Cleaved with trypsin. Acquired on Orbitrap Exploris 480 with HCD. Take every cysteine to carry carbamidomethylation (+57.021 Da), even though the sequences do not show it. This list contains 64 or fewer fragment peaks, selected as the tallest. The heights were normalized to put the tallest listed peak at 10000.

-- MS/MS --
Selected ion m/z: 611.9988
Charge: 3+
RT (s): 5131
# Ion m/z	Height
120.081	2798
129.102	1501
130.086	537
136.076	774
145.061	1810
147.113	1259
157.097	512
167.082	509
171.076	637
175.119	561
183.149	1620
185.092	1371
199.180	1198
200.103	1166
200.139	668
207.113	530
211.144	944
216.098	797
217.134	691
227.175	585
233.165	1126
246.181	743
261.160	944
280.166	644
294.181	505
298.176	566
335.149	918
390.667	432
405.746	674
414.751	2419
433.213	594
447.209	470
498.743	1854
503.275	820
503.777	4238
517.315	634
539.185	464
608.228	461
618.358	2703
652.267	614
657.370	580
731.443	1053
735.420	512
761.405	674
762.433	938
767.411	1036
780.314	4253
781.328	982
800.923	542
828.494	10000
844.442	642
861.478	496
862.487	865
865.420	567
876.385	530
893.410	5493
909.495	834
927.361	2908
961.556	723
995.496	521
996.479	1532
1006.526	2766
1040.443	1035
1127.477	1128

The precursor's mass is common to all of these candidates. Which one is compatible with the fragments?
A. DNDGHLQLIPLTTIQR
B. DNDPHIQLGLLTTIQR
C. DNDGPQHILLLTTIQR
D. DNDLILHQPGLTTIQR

A fits best. b and y ions matched in the spectrum: 11 for A, 4 for B, 4 for C and 4 for D.

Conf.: 99%
Assigned peaks:
175.119 → y1
390.667 → b7^2
405.746 → y7-H2O^2
414.751 → y7^2
447.209 → b8^2
517.315 → y4
539.185 → b5
618.358 → y5
652.267 → b6
731.443 → y6
828.494 → y7
865.420 → a8
876.385 → b8-NH3
893.410 → b8